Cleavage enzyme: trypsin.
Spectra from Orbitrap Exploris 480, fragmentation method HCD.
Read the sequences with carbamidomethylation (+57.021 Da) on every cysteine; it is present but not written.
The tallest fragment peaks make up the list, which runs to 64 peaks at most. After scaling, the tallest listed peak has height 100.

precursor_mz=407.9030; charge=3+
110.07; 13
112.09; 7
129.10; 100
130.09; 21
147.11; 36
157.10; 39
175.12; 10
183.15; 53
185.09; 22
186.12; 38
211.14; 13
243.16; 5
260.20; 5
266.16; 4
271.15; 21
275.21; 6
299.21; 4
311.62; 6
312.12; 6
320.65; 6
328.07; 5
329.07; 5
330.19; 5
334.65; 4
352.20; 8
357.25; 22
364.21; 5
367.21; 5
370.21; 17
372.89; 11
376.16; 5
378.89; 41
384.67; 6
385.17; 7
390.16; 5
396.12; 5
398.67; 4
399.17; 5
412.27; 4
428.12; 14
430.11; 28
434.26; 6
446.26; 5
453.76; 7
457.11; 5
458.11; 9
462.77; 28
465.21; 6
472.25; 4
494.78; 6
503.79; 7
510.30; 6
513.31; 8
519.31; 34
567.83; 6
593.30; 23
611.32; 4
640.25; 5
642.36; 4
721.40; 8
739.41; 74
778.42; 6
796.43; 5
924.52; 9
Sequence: SPIGKPETHKK - 0.99
PTMs: none
Molecular formula: C54H92N16O16
Bonds covered: 10 of 10
Neutral mass: 1220.687 Da
Order taken from the database: none
Fragment annotation: {"147.11": "y1", "275.21": "y2", "412.27": "y3", "513.31": "y4", "642.36": "y5", "739.41": "y6", "370.21": "y6 2+", "434.26": "y7 2+", "924.52": "y8", "462.77": "y8 2+", "519.31": "y9 2+", "567.83": "y10 2+", "378.89": "y10 3+", "185.09": "b2", "129.10": "y1-H2O", "130.09": "y1-NH3", "721.40": "y6-H2O", "453.76": "y8-H2O 2+", "510.30": "y9-H2O 2+", "157.10": "a2", "299.21": "int(IGK)", "367.21": "int(THK)", "465.21": "int(PETH)", "593.30": "int(PETHK)", "110.07": "immonium H"}